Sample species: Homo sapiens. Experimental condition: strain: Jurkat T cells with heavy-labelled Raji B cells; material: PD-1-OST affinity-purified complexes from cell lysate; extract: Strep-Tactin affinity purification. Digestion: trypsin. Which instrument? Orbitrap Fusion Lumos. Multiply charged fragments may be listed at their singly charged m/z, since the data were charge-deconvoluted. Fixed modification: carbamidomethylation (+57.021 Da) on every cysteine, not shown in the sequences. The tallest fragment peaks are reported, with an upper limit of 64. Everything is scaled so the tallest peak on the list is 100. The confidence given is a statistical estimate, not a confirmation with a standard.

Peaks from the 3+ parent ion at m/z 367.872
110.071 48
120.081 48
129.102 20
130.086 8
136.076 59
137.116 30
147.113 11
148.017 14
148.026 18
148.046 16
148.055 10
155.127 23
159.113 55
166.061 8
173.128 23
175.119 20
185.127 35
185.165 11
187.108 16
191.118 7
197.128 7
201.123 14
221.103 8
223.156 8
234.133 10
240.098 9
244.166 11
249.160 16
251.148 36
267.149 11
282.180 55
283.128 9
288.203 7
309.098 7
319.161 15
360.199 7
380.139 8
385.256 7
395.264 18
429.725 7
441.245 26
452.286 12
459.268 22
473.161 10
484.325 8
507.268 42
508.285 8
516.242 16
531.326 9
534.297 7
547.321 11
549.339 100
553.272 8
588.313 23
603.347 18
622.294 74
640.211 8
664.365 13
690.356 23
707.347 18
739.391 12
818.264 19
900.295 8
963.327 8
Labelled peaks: 159.113: a2; 185.127: y1; 187.108: b2; 282.180: y2; 395.264: y3; 452.286: y4; 549.339: y5; 553.272: b5; 664.365: y6; 707.347: b7
Shortlist:
1. SVDK[Label:13C(6)15N(2)]DPGIPR[Label:13C(6)15N(4)] (confidence 99%)
PTMs: a heavy SILAC label on K4 and a heavy SILAC label on R10; Elemental formula: C34[13C]12H78N8[15N]6O16; Calculated mass: 1100.5945 Da; Explained intensity: 26%; Bond coverage: 7 of 9; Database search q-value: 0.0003; Species: Homo sapiens; Neutral mass: 1100.594 Da; Order not fixed by the main ion series: S1-V2, D3-K4